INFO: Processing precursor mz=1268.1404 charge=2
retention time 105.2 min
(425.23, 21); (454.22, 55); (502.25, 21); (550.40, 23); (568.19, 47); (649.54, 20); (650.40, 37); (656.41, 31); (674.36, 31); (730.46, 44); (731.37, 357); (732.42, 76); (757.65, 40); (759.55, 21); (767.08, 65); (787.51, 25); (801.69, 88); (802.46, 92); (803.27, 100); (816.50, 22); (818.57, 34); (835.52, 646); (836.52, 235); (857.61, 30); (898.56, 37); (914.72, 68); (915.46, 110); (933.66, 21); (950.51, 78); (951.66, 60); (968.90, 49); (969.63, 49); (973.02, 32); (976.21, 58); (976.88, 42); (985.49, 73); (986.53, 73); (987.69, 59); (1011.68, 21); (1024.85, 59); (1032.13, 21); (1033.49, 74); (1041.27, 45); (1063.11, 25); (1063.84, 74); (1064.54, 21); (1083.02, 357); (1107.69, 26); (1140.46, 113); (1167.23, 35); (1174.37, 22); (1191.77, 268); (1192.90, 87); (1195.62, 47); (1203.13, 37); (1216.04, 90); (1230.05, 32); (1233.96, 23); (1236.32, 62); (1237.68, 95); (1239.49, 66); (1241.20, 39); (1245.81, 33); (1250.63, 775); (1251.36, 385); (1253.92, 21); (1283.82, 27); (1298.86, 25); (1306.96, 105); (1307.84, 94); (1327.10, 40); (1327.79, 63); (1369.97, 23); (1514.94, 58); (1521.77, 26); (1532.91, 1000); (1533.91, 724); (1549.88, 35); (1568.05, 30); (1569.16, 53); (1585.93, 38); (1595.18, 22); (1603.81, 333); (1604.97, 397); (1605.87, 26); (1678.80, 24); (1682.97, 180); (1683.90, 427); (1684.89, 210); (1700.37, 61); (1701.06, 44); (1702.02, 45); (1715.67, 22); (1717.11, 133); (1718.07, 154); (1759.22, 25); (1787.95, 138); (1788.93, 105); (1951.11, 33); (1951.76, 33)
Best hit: QQDVNYALAPEDKIDGEFTIIR
Conf.: high, 99%
Formula: C112H175N29O38
Error: +0.4 ppm
Explained intensity: 69%
Bond coverage: 13 of 21
From protein: Tyrosine--tRNA ligase (tyrS, A6QHR2)
Protein's organism: Staphylococcus aureus
Neutral mass: 2534.266 Da
Peaks accounted for: y5 at 649.54 | y7 at 835.52 | y8 at 950.51 | y9 at 1063.84 | y10 at 1191.77 | y11 at 1306.96 | y13 at 1532.91 | y13^2 at 767.08 | y14 at 1603.81 | y15 at 1717.11 | y16 at 1787.95 | y17 at 1951.11 | y17^2 at 976.21 | y19^2 at 1083.02 | y20^2 at 1140.46 | b15 at 1701.06 | y7-NH3 at 818.57 | y13-H2O at 1514.94 | b4-NH3 at 454.22 | b5-NH3 at 568.19 | b6-H2O at 730.46 | b6-NH3 at 731.37 | b7-NH3 at 802.46 | b8-NH3 at 915.46 | b9-H2O at 985.49 | b9-NH3 at 986.53 | b12-NH3 at 1327.79 | b15-H2O at 1682.97 | b15-NH3 at 1683.90 | b6-NH3+i at 732.42 | y7+i at 836.52 | y8+i at 951.66 | b9-NH3+i at 987.69 | y10+i at 1192.90 | y11+i at 1307.84 | y13+i at 1533.91 | y14+i at 1604.97 | b15-NH3+i at 1684.89 | b15+i at 1702.02 | y15+i at 1718.07 | y16+i at 1788.93

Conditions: The origin of the sample is Staphylococcus aureus subsp. aureus str. Newman. Conditions of this sample: strain: Newman; material: cells; medium: chemically defined medium without methionine; treatment: methionine addition after methionine deprivation; dose: 10 mM methionine; time: 60 min after methionine addition; method: Orbitrap Elite, label-free. Peptides were produced with trypsin as the protease. Fragmentation was done with CID. Fragment tolerance: 0.5 m/z.